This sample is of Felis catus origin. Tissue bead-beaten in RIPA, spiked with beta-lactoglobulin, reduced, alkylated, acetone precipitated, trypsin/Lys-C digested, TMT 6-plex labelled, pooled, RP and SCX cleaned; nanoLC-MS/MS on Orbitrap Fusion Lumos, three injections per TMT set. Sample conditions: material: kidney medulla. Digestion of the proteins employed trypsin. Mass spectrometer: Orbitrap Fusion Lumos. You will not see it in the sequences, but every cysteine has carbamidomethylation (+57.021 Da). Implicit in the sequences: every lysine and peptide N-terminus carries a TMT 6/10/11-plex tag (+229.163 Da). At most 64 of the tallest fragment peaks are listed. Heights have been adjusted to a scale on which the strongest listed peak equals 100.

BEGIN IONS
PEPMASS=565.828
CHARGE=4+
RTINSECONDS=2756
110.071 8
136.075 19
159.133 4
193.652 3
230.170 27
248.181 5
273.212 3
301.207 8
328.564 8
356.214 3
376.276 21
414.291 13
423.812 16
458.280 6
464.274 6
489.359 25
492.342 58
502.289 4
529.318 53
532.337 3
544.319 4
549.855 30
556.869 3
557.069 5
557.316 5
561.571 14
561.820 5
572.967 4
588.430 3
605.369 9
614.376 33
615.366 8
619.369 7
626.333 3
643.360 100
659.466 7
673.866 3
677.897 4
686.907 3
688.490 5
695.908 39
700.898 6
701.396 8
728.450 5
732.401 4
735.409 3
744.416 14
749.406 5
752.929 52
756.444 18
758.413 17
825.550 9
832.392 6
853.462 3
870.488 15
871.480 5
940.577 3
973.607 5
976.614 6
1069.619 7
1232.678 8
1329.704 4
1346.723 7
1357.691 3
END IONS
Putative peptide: AIDNINYEDHKLK
Assignment confidence: secure, 99%
Modifications: only the fixed ones | Intensity explained: 77% | Cleavages seen: 12 of 12 | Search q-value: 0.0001 | Protein: Complement factor B (CFB, A0ABI7YSR0) | Position in protein: 338-350 | Organism: Felis catus | Precursor neutral mass: 2259.283 Da
Assigned peaks: Imm-H at 110.071, Imm-Y at 136.075, whole tag at 230.170, a1 at 273.212, b1 at 301.207, y4+++ at 328.564, y1 at 376.276, b2 at 414.291, y3++ at 423.812, y7+++ at 464.274, y2 at 489.359, y4++ at 492.342, y8+++ at 502.289, b3 at 529.318, y5++ at 549.855, prec-NH3++++ at 561.571, prec-NH3++++ 13C at 561.820, y6-H2O++ at 605.369, y6++ at 614.376, a4 at 615.366, b4-NH3 at 626.333, b4 at 643.360, y7-H2O++ at 686.907, y7++ at 695.908, a5 at 728.450, y8-NH3++ at 744.416, y8++ at 752.929, b5 at 756.444, b6-NH3 at 853.462, b6 at 870.488